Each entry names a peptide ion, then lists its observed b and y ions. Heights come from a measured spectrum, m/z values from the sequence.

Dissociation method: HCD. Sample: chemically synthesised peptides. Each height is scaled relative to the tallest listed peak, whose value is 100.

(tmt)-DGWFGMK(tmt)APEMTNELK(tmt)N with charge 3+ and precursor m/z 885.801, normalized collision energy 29
1375.709:12 [y10+]
1351.723:12 [b8+]
1304.672:38 [y9+]
1280.686:6 [b7+]
1156.103:19 [y16++]
1127.592:6 [y15++]
1083.542:12 [b15++]
1078.576:19 [y7+]
1034.552:19 [y14++]
1027.000:31 [b14++]
962.479:6 [b13++]
961.018:19 [y13++]
947.536:12 [y6+]
932.507:6 [y12++]
923.428:6 [b6+]
905.457:19 [b12++]
866.987:12 [y11++]
854.933:19 [b11++]
846.488:12 [y5+]
792.388:6 [b5+]
789.413:50 [b10++]
735.366:12 [b4+]
732.445:6 [y4+]
676.365:100 [b8++]
652.840:6 [y9++]
640.847:69 [b7++]
603.403:19 [y3+]
588.298:25 [b3+]
490.319:19 [y2+]
402.219:12 [b2+]
345.197:38 [b1+]

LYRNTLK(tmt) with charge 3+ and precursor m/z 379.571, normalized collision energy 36
704.450:8 [y4+]
648.346:11 [b5+]
590.407:4 [y3+]
547.299:9 [b4+]
512.311:41 [y6++]
489.360:18 [y2+]
433.256:7 [b3+]
430.779:13 [y5++]
376.276:100 [y1+]
277.155:1 [b2+]

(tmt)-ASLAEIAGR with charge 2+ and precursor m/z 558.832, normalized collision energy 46
885.524:1 [b7+]
816.457:12 [y8+]
814.487:6 [b6+]
729.425:7 [y7+]
701.403:100 [b5+]
616.341:12 [y6+]
572.361:86 [b4+]
545.304:6 [y5+]
501.323:66 [b3+]
416.262:38 [y4+]
388.239:48 [b2+]
303.178:16 [y3+]
301.207:33 [b1+]
273.156:2 [y5++]
232.140:15 [y2+]
175.119:78 [y1+]

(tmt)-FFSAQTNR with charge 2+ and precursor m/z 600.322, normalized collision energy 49
823.406:8 [y7+]
810.435:8 [b5+]
682.376:23 [b4+]
676.337:9 [y6+]
611.339:68 [b3+]
589.305:7 [y5+]
524.307:53 [b2+]
518.268:5 [y4+]
390.210:10 [y3+]
377.239:94 [b1+]
289.162:18 [y2+]
175.119:100 [y1+]

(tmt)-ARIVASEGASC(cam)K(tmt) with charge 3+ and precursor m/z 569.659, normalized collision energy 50
1013.594:15 [b8+]
956.573:16 [b7+]
827.530:8 [b6+]
751.397:15 [y5+]
740.498:8 [b5+]
694.376:6 [y4+]
669.461:13 [b4+]
623.338:45 [y3+]
570.393:10 [b3+]
542.819:5 [b9++]
536.306:47 [y2+]
507.301:34 [b8++]
478.790:24 [b7++]
457.308:37 [b2+]
414.269:13 [b6++]
376.276:100 [y1+]
370.753:6 [b5++]
335.234:15 [b4++]
301.207:40 [b1+]
285.700:13 [b3++]
268.657:10 [y2++]
229.158:87 [b2++]

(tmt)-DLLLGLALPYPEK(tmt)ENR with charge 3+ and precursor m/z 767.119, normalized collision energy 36
1728.985:1 [y13+]
1615.901:4 [y12+]
1558.879:1 [y11+]
1445.795:8 [y10+]
1374.758:9 [y9+]
1298.792:2 [b10+]
1261.674:100 [y8+]
1164.621:13 [y7+]
1063.119:4 [b15++]
1038.676:27 [b8+]
1006.098:3 [b14++]
1001.558:43 [y6+]
978.080:3 [y15++]
925.592:77 [b7+]
921.538:4 [y14++]
904.505:3 [y5+]
864.996:5 [y13++]
854.555:49 [b6+]
808.454:8 [y12++]
779.943:2 [y11++]
775.462:7 [y4+]
741.471:96 [b5+]
723.401:6 [y10++]
687.883:13 [y9++]
684.449:28 [b4+]
631.341:66 [y8++]
582.814:2 [y7++]
571.365:45 [b3+]
501.283:20 [y6++]
458.281:24 [b2+]
418.204:2 [y3+]
388.235:9 [y4++]
345.197:24 [b1+]
289.162:18 [y2+]
175.119:9 [y1+]

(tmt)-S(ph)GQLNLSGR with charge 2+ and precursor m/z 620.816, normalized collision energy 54
844.464:4 [y8+]
787.442:1 [y7+]
695.333:2 [b4+]
659.383:6 [y6+]
582.249:19 [b3+]
546.299:11 [y5+]
454.190:3 [b2+]
432.257:19 [y4+]
397.169:10 [b1+]
319.172:31 [y3+]
232.140:32 [y2+]
175.119:100 [y1+]